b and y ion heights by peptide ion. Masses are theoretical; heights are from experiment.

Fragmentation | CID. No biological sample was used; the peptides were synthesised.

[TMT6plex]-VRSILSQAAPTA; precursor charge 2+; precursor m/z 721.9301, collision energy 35
288.155 / 23 y3
329.239 / 2 b1
359.193 / 3 y4
443.290 / 2 b6++
485.340 / 1 b2
507.319 / 16 b7++
542.837 / 44 b8++
557.814 / 2 y11++
558.288 / 1 y6
572.372 / 2 b3
578.356 / 100 b9++
626.882 / 6 b10++
645.320 / 3 y7
677.406 / 59 b11++
685.456 / 4 b4
798.540 / 7 b5
871.488 / 1 y9
885.572 / 3 b6
1013.630 / 7 b7
1084.668 / 11 b8
1114.621 / 2 y11
1155.705 / 75 b9

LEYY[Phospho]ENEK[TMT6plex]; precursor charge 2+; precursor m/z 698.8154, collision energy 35
243.134 / 7 b2
374.706 / 1 y4++
376.276 / 41 y1
406.197 / 5 b3
505.318 / 18 y2
577.752 / 100 y6++
619.361 / 28 y3
649.227 / 15 b4
748.404 / 19 y4
778.270 / 10 b5
892.312 / 5 b6
991.434 / 12 y5
1021.355 / 5 b7
1154.497 / 7 y6

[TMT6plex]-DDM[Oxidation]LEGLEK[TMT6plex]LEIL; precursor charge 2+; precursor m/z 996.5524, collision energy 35
345.197 / 8 b1
460.224 / 28 b2
607.260 / 3 b3
720.344 / 3 b4
753.400 / 16 b9++
809.942 / 20 b10++
844.570 / 20 y5
849.386 / 14 b5
874.463 / 100 b11++
906.408 / 2 b6
931.005 / 52 b12++
973.613 / 11 y6
1019.492 / 3 b7
1086.697 / 3 y7
1143.719 / 31 y8
1148.534 / 8 b8
1272.761 / 9 y9
1385.845 / 5 y10
1532.881 / 9 y11
1647.908 / 3 y12

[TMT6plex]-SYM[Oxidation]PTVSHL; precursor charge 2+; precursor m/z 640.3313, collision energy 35
269.161 / 35 y2
317.202 / 2 b1
356.193 / 46 y3
455.261 / 14 y4
480.266 / 8 b2
482.234 / 3 y8++
556.309 / 3 y5
574.784 / 86 b8++
627.301 / 46 b3
653.362 / 22 y6
724.354 / 3 b4
800.397 / 2 y7
825.401 / 18 b5
924.470 / 100 b6
963.460 / 3 y8
1011.502 / 82 b7

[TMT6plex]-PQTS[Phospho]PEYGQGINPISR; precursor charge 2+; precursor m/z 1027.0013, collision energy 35
375.235 / 1 y3
455.282 / 11 b2
472.288 / 10 y4
552.793 / 1 y10++
556.329 / 5 b3
586.331 / 9 y5
617.315 / 2 y11++
665.841 / 1 y12++
699.415 / 3 y6
723.328 / 3 b4
749.340 / 2 y13++
756.436 / 13 y7
799.864 / 7 y14++
820.380 / 3 b5
863.893 / 3 y15++
884.495 / 8 y8
941.516 / 30 y9
949.423 / 17 b6
1104.580 / 23 y10
1112.486 / 11 b7
1169.508 / 3 b8
1233.622 / 2 y11
1297.566 / 5 b9
1330.675 / 100 y12
1354.588 / 2 b10
1467.672 / 5 b11
1497.673 / 1 y13
1581.715 / 6 b12
1598.721 / 3 y14
1678.768 / 2 b13
1726.780 / 2 y15
1791.852 / 1 b14
1878.884 / 2 b15

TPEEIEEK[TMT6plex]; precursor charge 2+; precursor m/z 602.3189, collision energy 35
199.108 / 5 b2
328.150 / 8 b3
374.226 / 2 y4++
376.276 / 36 y1
438.747 / 7 y5++
457.193 / 26 b4
503.269 / 3 y6++
505.318 / 47 y2
551.795 / 49 y7++
570.277 / 30 b5
634.361 / 100 y3
699.320 / 13 b6
747.445 / 51 y4
828.362 / 9 b7
876.488 / 21 y5
1005.530 / 10 y6

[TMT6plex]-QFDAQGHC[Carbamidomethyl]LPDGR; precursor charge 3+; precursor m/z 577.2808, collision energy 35
232.140 / 29 y2
358.229 / 2 b1
427.701 / 5 y7++
444.220 / 11 y4
456.211 / 5 y8++
505.297 / 1 b2
507.254 / 14 b7++
555.759 / 23 y10++
557.304 / 11 y5
587.269 / 21 b8++
620.324 / 24 b3
643.811 / 25 b9++
686.807 / 1 y12++
691.361 / 4 b4
692.337 / 2 b10++
717.335 / 19 y6
749.851 / 100 b11++
778.362 / 2 b12++
819.420 / 8 b5
854.394 / 2 y7
876.441 / 12 b6
911.415 / 3 y8
1013.500 / 2 b7

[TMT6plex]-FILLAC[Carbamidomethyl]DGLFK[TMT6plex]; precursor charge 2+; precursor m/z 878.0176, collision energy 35
376.276 / 19 y1
377.239 / 28 b1
490.323 / 41 b2
523.344 / 22 y2
603.407 / 55 b3
636.428 / 4 y3
693.450 / 100 y4
716.491 / 56 b4
787.528 / 39 b5
808.477 / 17 y5
947.559 / 9 b6
968.507 / 38 y6
1039.544 / 58 y7
1062.586 / 70 b7
1119.607 / 6 b8
1152.628 / 40 y8
1232.691 / 17 b9
1265.713 / 33 y9
1378.797 / 19 y10
1379.760 / 21 b10

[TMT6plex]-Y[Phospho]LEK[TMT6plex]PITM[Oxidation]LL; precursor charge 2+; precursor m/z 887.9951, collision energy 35
392.221 / 2 y3
473.200 / 5 b1
493.269 / 3 y4
585.322 / 1 b5++
586.284 / 6 b2
641.864 / 42 b6++
692.388 / 12 b7++
703.406 / 38 y6
715.327 / 27 b3
765.906 / 33 b8++
822.448 / 100 b9++
1060.664 / 17 y7
1072.584 / 76 b4
1189.706 / 4 y8
1282.721 / 9 b6
1302.790 / 5 y9

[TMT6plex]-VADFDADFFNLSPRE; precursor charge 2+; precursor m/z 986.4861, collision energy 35
329.239 / 11 b1
400.276 / 9 b2
401.214 / 6 y3
488.246 / 7 y4
515.303 / 64 b3
601.330 / 4 y5
662.371 / 7 b4
715.373 / 6 y6
777.398 / 72 b5
848.435 / 8 b6
862.442 / 8 y7
912.960 / 6 b14++
963.462 / 47 b7
1009.510 / 100 y8
1110.531 / 11 b8
1124.537 / 8 y9
1195.574 / 76 y10
1257.599 / 8 b9
1310.601 / 12 y11
1371.642 / 9 b10
1457.670 / 56 y12
1484.726 / 10 b11
1571.758 / 8 b12
1572.697 / 15 y13
1643.734 / 22 y14

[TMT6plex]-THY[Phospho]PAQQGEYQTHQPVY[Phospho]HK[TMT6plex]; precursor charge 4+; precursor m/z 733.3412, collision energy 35
257.171 / 3 y2++
331.218 / 3 b1
356.157 / 10 b3++
376.276 / 15 y1
378.686 / 6 y3++
404.683 / 7 b4++
428.220 / 3 y4++
440.202 / 27 b5++
468.277 / 24 b2
476.746 / 32 y5++
482.908 / 2 y9+++
504.231 / 55 b6++
513.335 / 26 y2
537.262 / 6 y10+++
540.776 / 5 y6++
568.260 / 51 b7++
580.277 / 5 y11+++
596.771 / 15 b8++
599.284 / 10 y12+++
609.305 / 12 y7++
617.607 / 13 b13+++
641.970 / 7 y13+++
659.829 / 15 y8++
660.293 / 63 b14+++
661.292 / 31 b9++
684.656 / 23 y14+++
692.644 / 23 b15+++
708.335 / 9 y15+++
711.306 / 81 b3
723.858 / 16 y9++
725.667 / 9 b16+++
740.686 / 6 y16+++
742.824 / 7 b10++
756.364 / 15 y3
805.390 / 40 y10++
806.853 / 21 b11++
808.359 / 3 b4
821.696 / 9 y17+++
852.363 / 7 b18+++
855.433 / 6 y4
857.377 / 2 b12++
867.382 / 5 y18+++
869.911 / 12 y11++
879.396 / 26 b5
898.422 / 100 y12++
925.907 / 13 b13++
952.485 / 45 y5
962.451 / 6 y13++
989.936 / 22 b14++
1007.455 / 16 b6
1061.999 / 5 y15++
1080.544 / 5 y6
1087.997 / 6 b16++
1110.526 / 3 y16++
1135.514 / 1 b7
1192.535 / 2 b8
1209.511 / 2 b17++
1217.603 / 1 y7
1321.578 / 1 b9

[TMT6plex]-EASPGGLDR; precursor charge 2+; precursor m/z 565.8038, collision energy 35
175.119 / 25 y1
230.629 / 14 y4++
290.146 / 2 y2
359.213 / 27 b1
386.701 / 3 y8++
403.230 / 2 y3
430.250 / 20 b2
460.251 / 3 y4
517.273 / 58 y5
614.326 / 28 y6
671.356 / 11 b5
701.358 / 16 y7
728.378 / 25 b6
772.395 / 41 y8
841.462 / 25 b7
956.489 / 100 b8

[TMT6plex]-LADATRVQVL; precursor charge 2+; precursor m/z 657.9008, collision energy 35
231.170 / 2 y2
343.254 / 14 b1
414.291 / 10 b2
429.256 / 14 b6++
458.297 / 3 y4
478.790 / 4 b7++
529.318 / 100 b3
542.819 / 62 b8++
592.353 / 33 b9++
600.355 / 16 b4
614.398 / 6 y5
701.403 / 6 b5
715.446 / 5 y6
786.483 / 98 y7
857.504 / 3 b6
901.510 / 14 y8
956.573 / 2 b7
972.547 / 30 y9
1084.631 / 3 b8

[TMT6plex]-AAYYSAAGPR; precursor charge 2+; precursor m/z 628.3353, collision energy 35
279.653 / 2 y6++
301.207 / 53 b1
329.193 / 7 y3
372.244 / 52 b2
400.230 / 15 y4
471.267 / 18 y5
535.308 / 48 b3
558.299 / 28 y6
698.371 / 33 b4
721.363 / 54 y7
785.403 / 60 b5
856.440 / 68 b6
884.426 / 77 y8
927.477 / 95 b7
955.463 / 100 y9
984.499 / 78 b8
1081.552 / 9 b9